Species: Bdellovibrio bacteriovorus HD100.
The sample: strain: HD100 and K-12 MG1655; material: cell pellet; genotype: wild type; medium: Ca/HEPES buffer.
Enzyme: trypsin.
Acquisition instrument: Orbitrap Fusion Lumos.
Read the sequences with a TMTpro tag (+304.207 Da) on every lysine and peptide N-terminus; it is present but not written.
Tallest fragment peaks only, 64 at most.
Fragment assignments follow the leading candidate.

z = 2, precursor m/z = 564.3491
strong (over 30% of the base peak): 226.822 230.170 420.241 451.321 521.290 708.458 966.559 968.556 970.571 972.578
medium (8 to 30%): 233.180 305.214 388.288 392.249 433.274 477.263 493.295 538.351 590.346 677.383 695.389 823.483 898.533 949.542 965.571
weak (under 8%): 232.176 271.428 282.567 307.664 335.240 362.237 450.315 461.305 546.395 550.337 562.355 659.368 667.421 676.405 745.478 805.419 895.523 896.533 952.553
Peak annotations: none
Sequences that fit: no reliable match
Neutral mass: 1126.684 Da